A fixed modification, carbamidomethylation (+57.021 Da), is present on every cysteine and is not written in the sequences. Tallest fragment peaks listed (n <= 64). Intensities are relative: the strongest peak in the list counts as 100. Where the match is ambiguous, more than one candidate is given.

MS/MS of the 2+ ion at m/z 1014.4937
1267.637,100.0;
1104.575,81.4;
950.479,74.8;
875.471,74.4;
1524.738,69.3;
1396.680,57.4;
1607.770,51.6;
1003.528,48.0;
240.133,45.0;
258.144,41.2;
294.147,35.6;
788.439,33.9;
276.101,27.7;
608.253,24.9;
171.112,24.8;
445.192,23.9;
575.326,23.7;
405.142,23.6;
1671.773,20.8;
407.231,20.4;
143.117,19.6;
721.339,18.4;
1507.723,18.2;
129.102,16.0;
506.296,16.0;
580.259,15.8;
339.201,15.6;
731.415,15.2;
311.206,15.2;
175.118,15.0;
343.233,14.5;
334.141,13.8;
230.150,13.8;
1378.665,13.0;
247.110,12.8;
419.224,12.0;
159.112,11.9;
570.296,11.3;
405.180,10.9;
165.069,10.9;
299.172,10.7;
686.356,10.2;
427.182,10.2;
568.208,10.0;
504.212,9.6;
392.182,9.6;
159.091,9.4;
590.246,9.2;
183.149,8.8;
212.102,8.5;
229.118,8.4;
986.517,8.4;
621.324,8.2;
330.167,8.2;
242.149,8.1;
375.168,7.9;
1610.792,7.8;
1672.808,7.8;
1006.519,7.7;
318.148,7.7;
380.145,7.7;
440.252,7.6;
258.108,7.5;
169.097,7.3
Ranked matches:
1) VASVM(+15.99)QEYTQSGGVRPFGV (confidence 0.99)
Mods: oxidation on M5 | Chemical formula: C88H138N24O29S | Theoretical neutral mass: 2026.9782 Da | Precursor error: -2.7 ppm | Protein: Proteasome subunit alpha type-2 (PSMA2, P25787)
Peak identities:
| m/z | ion |
|---|---|
| 1267.637 | y12 |
| 1104.575 | y11 |
| 875.471 | y9 |
| 1524.738 | y14 |
| 1396.680 | y13 |
| 1607.770 | y15-CH4SO |
| 1003.528 | y10 |
| 240.133 | b3-H2O |
| 258.144 | b3 |
| 788.439 | y8 |
| 276.101 | M(+15.99)Q internal |
| 171.112 | b2 |
| 575.326 | y5 |
| 405.142 | M(+15.99)QE internal |
| 1671.773 | y15 |
| 143.117 | a2 |
| 1507.723 | y14-NH3 |
| 339.201 | b4-H2O |
| 731.415 | y7 |
| 334.141 | SVM(+15.99) internal |
| 230.150 | a3 |
| 1378.665 | y13-H2O |
| 247.110 | VM(+15.99) internal |
| 419.224 | y4 |
| 405.180 | ASVM(+15.99) internal |
| 568.208 | M(+15.99)QEY internal |
| 504.212 | VM(+15.99)QE internal |
| 375.168 | VM(+15.99)Q internal |
| 440.252 | b5-CH4SO |
| 258.108 | QE internal |

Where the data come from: Taxonomy: Homo sapiens. Sample details: clinical group: histologically normal; time: fetal; material: liver; extract: basic reversed-phase peptide fractionation; method: basic reversed-phase fractionation, LTQ Orbitrap Elite; fraction: 01. Acquired with HCD fragmentation.